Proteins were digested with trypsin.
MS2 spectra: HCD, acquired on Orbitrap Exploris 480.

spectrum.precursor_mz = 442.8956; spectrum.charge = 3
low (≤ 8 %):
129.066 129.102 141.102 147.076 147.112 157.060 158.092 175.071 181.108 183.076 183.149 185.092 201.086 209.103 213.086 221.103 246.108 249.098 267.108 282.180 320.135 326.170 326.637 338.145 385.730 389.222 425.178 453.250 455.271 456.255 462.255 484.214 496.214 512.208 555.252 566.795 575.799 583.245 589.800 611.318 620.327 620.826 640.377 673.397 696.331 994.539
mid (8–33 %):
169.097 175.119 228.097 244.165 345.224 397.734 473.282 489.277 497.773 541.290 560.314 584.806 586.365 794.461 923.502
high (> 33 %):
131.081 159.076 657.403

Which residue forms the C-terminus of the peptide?
The residue is arginine (R).

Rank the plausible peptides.
SASSAEHALQGLR, probability 99%

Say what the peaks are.
y1 at 175.119 | y3 at 345.224 | y4 at 473.282 | y5 at 586.365 | y6 at 657.403 | y7 at 794.461 | y7^2 at 397.734 | y8 at 923.502 | y8^2 at 462.255 | y9 at 994.539 | y9^2 at 497.773 | y10^2 at 541.290 | y11^2 at 584.806 | y12^2 at 620.327 | b2 at 159.076 | b3 at 246.108 | y1-NH3 at 158.092 | y4-H2O at 455.271 | y4-NH3 at 456.255 | y6-NH3 at 640.377 | y7-NH3^2 at 389.222 | y8-H2O^2 at 453.250 | y11-H2O^2 at 575.799 | y12-H2O^2 at 611.318 | b3-H2O at 228.097 | b7-H2O^2 at 326.637 | a2 at 131.081 | int. SS-CO at 147.076 | int. SS-H2O at 157.060 | int. SS at 175.071 | int. HA-CO at 181.108 | int. AE-H2O at 183.076 | int. AE at 201.086 | int. HA at 209.103 | int. EH-H2O at 249.098 | int. EH at 267.108 | int. AEH-H2O at 320.135 | int. AEH at 338.145 | int. SAEH at 425.178 | y12^2 isotope at 620.826